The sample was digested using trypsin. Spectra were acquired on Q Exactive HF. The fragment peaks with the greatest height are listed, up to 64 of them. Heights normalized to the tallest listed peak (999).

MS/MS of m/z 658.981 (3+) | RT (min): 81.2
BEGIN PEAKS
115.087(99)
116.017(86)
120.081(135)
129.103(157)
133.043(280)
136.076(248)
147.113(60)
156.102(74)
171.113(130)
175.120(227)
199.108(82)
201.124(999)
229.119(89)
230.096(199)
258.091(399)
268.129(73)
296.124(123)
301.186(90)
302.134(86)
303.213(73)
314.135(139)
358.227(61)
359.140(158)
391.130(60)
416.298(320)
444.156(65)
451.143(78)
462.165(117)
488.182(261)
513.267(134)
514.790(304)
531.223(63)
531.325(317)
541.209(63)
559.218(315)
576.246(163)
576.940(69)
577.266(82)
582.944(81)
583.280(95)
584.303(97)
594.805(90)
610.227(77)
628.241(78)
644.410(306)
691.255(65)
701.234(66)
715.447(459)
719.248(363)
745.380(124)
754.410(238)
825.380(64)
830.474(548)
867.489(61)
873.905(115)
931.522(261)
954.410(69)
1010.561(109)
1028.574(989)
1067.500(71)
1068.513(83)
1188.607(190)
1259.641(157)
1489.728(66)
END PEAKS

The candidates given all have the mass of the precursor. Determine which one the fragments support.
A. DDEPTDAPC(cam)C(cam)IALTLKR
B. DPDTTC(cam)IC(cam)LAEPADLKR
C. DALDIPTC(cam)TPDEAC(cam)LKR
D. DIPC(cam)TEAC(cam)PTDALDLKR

Best fit: D
A count of matched b and y ions gives 3 for A, 4 for B, 3 for C and 18 for D.

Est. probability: 99%
Identified fragments: {"133.043": "immonium C(cam)", "171.113": "int(PT-CO)", "175.120": "y1", "199.108": "int(PT)", "201.124": "a2", "229.119": "b2", "230.096": "int(PC(cam)-CO)", "258.091": "int(PC(cam))", "296.124": "int(PTD-H2O)", "302.134": "int(TEA)", "303.213": "y2", "314.135": "int(PTD)", "358.227": "y6(2+)", "359.140": "int(PC(cam)T)", "391.130": "int(C(cam)TE)", "416.298": "y3", "462.165": "int(C(cam)TEA)", "488.182": "int(PC(cam)TE)", "514.790": "y9(2+)", "531.325": "y4", "559.218": "int(PC(cam)TEA)", "582.944": "y15(3+)", "583.280": "y15(3+) 13C", "594.805": "y10(2+)", "644.410": "y5", "715.447": "y6", "719.248": "int(PC(cam)TEAC(cam))", "825.380": "y14(2+)", "830.474": "y7", "873.905": "y15(2+)", "931.522": "y8", "1010.561": "y9-H2O", "1028.574": "y9", "1188.607": "y10", "1259.641": "y11", "1489.728": "y13"}